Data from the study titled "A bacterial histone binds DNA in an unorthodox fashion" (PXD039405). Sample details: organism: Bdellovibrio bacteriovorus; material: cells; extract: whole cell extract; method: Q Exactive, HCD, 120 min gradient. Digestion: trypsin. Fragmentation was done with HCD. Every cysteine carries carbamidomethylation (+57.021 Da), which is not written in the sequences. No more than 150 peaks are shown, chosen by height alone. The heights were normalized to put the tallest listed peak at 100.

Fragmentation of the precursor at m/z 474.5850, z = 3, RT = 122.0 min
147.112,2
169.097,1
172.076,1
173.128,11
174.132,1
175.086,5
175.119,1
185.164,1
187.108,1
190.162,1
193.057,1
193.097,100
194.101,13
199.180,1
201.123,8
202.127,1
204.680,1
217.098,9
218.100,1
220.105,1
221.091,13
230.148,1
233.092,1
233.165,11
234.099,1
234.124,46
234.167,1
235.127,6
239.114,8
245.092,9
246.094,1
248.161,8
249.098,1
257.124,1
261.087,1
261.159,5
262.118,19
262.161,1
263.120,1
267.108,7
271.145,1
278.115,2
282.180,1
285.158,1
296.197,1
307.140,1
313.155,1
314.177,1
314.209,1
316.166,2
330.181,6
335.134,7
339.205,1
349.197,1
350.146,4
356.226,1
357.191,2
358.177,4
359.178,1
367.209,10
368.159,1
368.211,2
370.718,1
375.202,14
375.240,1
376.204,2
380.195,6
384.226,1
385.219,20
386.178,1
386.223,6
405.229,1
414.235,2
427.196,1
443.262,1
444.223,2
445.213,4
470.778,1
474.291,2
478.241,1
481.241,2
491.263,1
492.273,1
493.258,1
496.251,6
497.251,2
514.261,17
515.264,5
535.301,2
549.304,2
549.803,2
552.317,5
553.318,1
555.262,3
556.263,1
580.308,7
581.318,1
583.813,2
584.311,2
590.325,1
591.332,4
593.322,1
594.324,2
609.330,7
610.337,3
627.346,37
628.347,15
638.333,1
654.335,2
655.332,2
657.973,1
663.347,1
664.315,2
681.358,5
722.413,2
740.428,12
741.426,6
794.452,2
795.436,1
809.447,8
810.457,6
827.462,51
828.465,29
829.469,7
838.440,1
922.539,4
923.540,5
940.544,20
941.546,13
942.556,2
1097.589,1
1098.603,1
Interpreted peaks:
* 147.112 = y1
* 248.161 = y2
* 385.219 = y3
* 514.261 = y4
* 627.346 = y5
* 314.177 = y5^2
* 740.428 = y6
* 370.718 = y6^2
* 827.462 = y7
* 414.235 = y7^2
* 940.544 = y8
* 470.778 = y8^2
* 221.091 = b2
* 335.134 = b3
* 230.148 = y2-18
* 367.209 = y3-18
* 496.251 = y4-18
* 609.330 = y5-18
* 722.413 = y6-18
* 809.447 = y7-18
* 405.229 = y7-18^2
* 922.539 = y8-18
* 535.301 = y9-18^2
* 664.315 = b6-18
* 193.097 = a2
* 307.140 = a3
* 173.128 = internal LS-28
* 201.123 = internal LS
* 233.165 = internal FL-28
* 234.124 = internal NF-28
* 239.114 = internal HT
* 249.098 = internal EH-18
* 261.159 = internal FL
* 262.118 = internal NF
* 267.108 = internal EH
* 278.115 = internal YN
* 296.197 = internal LSI-18
* 314.209 = internal LSI
* 350.146 = internal EHT-18
* 368.159 = internal EHT
* 375.202 = internal NFL
* 380.195 = internal LEH
* 481.241 = internal LEHT
* 174.132 = internal LS-28 13C
* 194.101 = a2 13C
* 202.127 = internal LS 13C
* 234.167 = internal FL-28 13C
* 235.127 = internal NF-28 13C
* 262.161 = internal FL 13C
* 263.120 = internal NF 13C
* 368.211 = y3-18 13C
* 376.204 = internal NFL 13C
* 386.223 = y3 13C
* 497.251 = y4-18 13C
* 515.264 = y4 13C
* 610.337 = y5-18 13C
* 628.347 = y5 13C
* 741.426 = y6 13C
* 810.457 = y7-18 13C
* 828.465 = y7 13C
* 829.469 = y7 13C2
* 941.546 = y8 13C
* 942.556 = y8 13C2
Match: GYNFLSILEHTK
Reliability: high, 99%
Modifications: none | Calculated monoisotopic mass: 1420.7351 Da | Cleavages seen: 10 of 11 | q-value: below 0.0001 | Organism: Bdellovibrio bacteriovorus | Order not fixed by the main ion series: G1-Y2